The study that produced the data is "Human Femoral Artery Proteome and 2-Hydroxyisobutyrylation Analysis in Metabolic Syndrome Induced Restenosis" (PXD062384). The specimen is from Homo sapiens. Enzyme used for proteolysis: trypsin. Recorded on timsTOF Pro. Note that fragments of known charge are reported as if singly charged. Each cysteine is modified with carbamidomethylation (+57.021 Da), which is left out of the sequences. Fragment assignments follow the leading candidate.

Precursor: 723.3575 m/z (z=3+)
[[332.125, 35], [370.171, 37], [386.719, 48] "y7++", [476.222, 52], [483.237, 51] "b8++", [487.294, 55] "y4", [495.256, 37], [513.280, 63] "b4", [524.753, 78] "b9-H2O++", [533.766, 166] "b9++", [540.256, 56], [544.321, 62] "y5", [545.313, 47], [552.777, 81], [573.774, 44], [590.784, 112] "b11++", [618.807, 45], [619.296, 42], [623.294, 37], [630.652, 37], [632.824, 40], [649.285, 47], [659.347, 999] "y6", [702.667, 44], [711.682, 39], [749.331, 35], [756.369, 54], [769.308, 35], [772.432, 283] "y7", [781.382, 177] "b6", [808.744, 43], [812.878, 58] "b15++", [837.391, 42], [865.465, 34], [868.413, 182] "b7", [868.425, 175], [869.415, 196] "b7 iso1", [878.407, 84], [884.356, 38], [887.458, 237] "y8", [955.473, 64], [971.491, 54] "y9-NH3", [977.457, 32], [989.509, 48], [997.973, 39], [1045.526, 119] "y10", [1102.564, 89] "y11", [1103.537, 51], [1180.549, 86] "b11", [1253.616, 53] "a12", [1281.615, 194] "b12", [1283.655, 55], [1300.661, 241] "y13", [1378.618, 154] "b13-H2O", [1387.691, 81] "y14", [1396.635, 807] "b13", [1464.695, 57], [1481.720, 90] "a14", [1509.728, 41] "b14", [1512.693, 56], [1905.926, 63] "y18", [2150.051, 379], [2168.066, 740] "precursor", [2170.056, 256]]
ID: VYIHHMSPTGGTDIN[Deamidated]GALQR, probability 0.98
Formula: C93H146N28O30S
Calculated mass: 2167.0480 Da
Precursor error: +1.2 ppm
Bonds covered: 13 of 19
Protein's organism: Homo sapiens
Observed mass: 2167.051 Da
Stretches of unproven order: V1-Y2, I3-H4, H5-M6, A17-R20